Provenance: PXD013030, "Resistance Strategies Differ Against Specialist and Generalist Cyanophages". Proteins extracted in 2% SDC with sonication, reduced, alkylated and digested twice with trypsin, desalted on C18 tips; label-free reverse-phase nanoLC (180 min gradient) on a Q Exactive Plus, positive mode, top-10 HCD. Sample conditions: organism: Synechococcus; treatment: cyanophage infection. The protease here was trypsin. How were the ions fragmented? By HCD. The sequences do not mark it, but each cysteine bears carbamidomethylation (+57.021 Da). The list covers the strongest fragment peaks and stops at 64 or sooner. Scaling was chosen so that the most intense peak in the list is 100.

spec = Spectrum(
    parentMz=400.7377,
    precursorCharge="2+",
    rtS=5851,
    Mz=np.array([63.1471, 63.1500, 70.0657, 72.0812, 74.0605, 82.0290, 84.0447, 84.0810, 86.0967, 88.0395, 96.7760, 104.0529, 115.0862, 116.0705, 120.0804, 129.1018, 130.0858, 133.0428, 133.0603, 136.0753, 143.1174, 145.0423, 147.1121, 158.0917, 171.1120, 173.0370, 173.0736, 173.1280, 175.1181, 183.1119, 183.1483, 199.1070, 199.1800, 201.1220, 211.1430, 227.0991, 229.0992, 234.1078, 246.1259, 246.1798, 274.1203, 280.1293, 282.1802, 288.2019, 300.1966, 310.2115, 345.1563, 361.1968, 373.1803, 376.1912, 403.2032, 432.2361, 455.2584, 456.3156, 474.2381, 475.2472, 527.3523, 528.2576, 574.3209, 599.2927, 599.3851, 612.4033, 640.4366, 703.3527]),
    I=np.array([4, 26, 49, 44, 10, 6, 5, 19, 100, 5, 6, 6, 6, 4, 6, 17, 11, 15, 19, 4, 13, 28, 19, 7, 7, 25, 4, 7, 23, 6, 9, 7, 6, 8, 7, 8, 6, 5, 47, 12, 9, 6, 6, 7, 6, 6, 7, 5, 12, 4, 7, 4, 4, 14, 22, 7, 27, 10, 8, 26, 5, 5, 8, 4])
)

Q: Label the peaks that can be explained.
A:
70.0657 imm. P
72.0812 imm. V
84.0810 imm. K-NH3
86.0967 imm. L/I
129.1018 y1-H2O
130.0858 y1-NH3
133.0428 a1
147.1121 y1
183.1483 int PI-CO
211.1430 int PI
246.1259 a2
246.1798 y2
274.1203 b2
282.1802 int LAP
310.2115 int PIV
345.1563 b3
456.3156 y4
527.3523 y5
640.4366 y6

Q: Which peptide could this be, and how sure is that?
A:
1) CLAPIVK	0.95

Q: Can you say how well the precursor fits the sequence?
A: The theoretical value, m/z 400.7386, yields a relative error of -2.2 ppm.

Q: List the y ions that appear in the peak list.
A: y1, y2, y4, y5 and y6.

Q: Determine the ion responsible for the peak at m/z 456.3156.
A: m/z 456.3156: y4, the last 4 residues (PIVK), charge 1+.